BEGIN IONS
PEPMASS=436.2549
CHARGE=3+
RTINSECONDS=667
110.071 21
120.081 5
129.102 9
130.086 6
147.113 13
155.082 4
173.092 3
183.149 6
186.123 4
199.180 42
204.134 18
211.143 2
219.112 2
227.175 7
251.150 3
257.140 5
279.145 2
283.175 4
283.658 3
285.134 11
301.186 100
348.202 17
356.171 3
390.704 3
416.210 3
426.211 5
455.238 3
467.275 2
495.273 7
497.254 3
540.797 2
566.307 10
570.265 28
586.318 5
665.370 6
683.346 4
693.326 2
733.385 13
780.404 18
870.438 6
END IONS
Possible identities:
* LLPLHFAVDPGK 0.99
Formula: C63H99N15O15 | Error: -1.3 ppm | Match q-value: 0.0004 | Order not fixed by the main ion series: P3-L4, A7-V8
Fragment matches: 301.19 y3, 199.18 a2, 110.07 Imm-H, 204.13 y2, 348.20 int(PLH), 147.11 y1, 733.39 y7, 285.13 int(HF), 566.31 int(PLHFA), 129.10 y1-H2O, 495.27 int(PLHF), 227.18 b2, 183.15 int(LP-CO), 870.44 y8, 130.09 y1-NH3, 665.37 int(PLHFAV), 586.32 y6, 257.14 int(HF-CO), 120.08 Imm-F, 186.12 y2-H2O, 283.18 y3-H2O, 155.08 int(PG), 416.21 y4, 251.15 int(LH), 455.24 int(HFAV), 356.17 int(HFA), 211.14 int(LP), 219.11 int(FA), 540.80 y10^2+

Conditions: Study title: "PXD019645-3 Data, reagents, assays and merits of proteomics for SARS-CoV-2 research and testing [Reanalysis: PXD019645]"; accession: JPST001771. Conditions of this sample: material: cells. Proteins were proteolysed with trypsin. Recorded on Orbitrap Fusion Lumos.